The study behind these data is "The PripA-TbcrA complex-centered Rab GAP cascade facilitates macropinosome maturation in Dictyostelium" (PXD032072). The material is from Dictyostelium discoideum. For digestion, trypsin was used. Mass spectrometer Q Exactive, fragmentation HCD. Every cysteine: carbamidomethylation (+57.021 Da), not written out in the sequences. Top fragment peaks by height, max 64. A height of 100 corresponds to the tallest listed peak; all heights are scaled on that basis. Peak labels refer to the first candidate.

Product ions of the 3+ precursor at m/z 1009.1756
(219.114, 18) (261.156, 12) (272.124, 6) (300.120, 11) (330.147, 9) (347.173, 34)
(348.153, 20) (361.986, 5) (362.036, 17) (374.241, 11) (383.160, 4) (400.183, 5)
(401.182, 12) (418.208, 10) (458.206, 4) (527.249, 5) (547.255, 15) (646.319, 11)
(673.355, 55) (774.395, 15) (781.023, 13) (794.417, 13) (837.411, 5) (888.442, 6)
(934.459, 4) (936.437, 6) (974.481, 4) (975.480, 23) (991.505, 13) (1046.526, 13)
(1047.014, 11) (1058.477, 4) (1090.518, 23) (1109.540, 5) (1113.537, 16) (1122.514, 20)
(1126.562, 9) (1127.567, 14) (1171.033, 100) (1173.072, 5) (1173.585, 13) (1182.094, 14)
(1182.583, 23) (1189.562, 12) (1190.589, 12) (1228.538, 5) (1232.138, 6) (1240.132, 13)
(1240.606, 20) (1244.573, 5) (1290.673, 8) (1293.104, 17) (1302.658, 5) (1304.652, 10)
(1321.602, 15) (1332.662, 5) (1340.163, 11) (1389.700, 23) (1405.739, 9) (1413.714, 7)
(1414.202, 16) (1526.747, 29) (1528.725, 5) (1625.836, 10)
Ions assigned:
y2	261.156
y3	374.241
y6	673.355
y7	774.395
y8	888.442
y9	975.480
y10	1090.518
y11	1189.562
y12	1302.658
y13	1389.700
y14	1526.747
y15	1625.836
y17(2+)	934.459
y21(2+)	1190.589
y22(2+)	1240.132
y23(2+)	1304.652
y24(2+)	1340.163
y25(2+)	1413.714
b3	347.173
b4	418.208
b5	547.255
b6	646.319
b20(2+)	1126.562
y19-NH3(2+)	1046.526
y21-NH3(2+)	1182.094
b3-NH3	330.147
b4-NH3	401.182
internal-FA	219.114
internal-QE(+14.02)	272.124
internal-PSD	300.120
internal-QE(+14.02)Q	400.183
internal-PSDLN	527.249
Top candidate: AQFAEVQE(+14.02)QLNQVHSLVDSNTPSDLNK (fairly confident)
PTMs: methylation on E8 | Theoretical neutral mass: 3024.4789 Da | Source protein: PH domain-containing protein DDB_G0275795 (DDB_G0275795, Q1ZXL0) | Position in protein: 6-32 | Protein's organism: Dictyostelium discoideum | Neutral mass: 3024.505 Da